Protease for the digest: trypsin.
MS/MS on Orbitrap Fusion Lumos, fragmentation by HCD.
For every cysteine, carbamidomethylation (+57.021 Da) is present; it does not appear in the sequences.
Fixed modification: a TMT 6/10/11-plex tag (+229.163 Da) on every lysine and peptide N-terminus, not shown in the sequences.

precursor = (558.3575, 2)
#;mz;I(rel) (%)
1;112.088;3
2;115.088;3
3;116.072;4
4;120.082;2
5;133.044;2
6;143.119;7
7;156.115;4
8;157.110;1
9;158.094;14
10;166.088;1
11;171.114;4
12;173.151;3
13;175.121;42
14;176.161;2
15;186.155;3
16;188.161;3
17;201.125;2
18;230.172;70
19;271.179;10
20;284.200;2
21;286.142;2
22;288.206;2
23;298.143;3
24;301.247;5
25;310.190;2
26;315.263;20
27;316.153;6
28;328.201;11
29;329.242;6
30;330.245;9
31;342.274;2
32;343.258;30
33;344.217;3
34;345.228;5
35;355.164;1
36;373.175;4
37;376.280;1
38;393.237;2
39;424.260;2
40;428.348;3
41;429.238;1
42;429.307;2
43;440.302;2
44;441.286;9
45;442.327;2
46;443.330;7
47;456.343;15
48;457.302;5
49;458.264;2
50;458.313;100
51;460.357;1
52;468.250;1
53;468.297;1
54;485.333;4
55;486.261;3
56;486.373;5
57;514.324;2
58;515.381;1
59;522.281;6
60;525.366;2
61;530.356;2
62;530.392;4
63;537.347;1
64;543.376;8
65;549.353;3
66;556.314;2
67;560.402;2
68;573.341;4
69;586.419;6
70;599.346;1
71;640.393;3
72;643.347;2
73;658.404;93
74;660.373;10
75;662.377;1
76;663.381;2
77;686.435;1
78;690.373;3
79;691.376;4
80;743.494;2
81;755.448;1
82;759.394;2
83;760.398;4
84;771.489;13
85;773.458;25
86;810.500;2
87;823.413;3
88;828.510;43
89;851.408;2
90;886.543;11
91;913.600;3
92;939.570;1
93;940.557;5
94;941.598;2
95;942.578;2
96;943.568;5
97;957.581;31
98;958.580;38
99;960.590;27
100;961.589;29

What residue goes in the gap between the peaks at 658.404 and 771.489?
Taking the difference yields 113.085, in agreement with leucine or isoleucine (L/I), residue mass 113.084.

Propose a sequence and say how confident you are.
IISDLGLR (0.99)

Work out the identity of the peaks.
112.088: immonium R-NH3; 143.119: internal LG-CO; 157.110: y1-H2O; 158.094: y1-NH3; 171.114: internal LG; 175.121: y1; 201.125: internal IS; 230.172: whole tag; 271.179: y2-NH3; 284.200: internal LGL; 286.142: internal DLG; 288.206: y2; 298.143: internal ISD-H2O; 315.263: a1; 316.153: internal ISD; 328.201: y3-NH3; 343.258: b1; 345.228: y3; 373.175: internal SDLG; 428.348: a2; 429.238: internal ISDL; 440.302: y4-H2O; 441.286: y4-NH3; 456.343: b2; 458.313: y4; 515.381: a3; 525.366: b3-H2O; 543.376: b3; 549.353: p-H2O++; 556.314: y5-NH3; 573.341: y5; 640.393: b4-H2O; 643.347: y6-NH3; 658.404: b4; 660.373: y6; 743.494: a5; 755.448: y7-H2O; 771.489: b5; 773.458: y7; 810.500: b6-H2O; 828.510: b6; 913.600: a7; 941.598: b7

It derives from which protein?
Small ribosomal subunit protein uS15 (rpsO, Q24UJ1), residues 80 to 87.